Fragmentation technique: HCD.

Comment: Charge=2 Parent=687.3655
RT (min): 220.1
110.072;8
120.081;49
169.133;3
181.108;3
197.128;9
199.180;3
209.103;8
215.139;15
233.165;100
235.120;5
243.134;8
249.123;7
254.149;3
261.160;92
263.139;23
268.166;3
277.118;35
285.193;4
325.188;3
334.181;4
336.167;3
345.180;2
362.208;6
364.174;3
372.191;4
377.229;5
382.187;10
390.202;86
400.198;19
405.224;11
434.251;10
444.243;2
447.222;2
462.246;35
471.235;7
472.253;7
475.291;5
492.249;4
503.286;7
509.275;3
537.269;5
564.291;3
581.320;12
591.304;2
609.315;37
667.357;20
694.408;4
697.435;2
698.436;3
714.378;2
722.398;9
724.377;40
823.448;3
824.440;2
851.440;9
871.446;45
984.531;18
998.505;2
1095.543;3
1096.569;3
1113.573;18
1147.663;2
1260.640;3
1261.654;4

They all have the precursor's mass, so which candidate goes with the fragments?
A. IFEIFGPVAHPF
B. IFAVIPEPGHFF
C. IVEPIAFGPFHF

(A)
Ion types: b and y; matched: 13 for A, 3 for B and 1 for C.

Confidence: 99%
Fragment matches:
110.072 → imm. H
120.081 → imm. F
169.133 → internal PV-CO
181.108 → internal AH-CO
197.128 → internal PV
209.103 → internal AH
215.139 → internal EI-CO
233.165 → a_2
235.120 → internal HP
243.134 → internal EI
249.123 → internal FE-CO
254.149 → internal GPV
261.160 → b_2
263.139 → y_2
268.166 → internal PVA
277.118 → internal FE
325.188 → internal GPVA
334.181 → y_6^2
362.208 → a_3
372.191 → b_3-H2O
382.187 → y_3-H2O
390.202 → b_3
400.198 → y_3
405.224 → internal PVAH
447.222 → internal EIFG
471.235 → y_4
475.291 → a_4
503.286 → b_4
537.269 → internal FEIF
667.357 → y_6
724.377 → y_7
871.446 → y_8
984.531 → y_9
1113.573 → y_10
1260.640 → y_11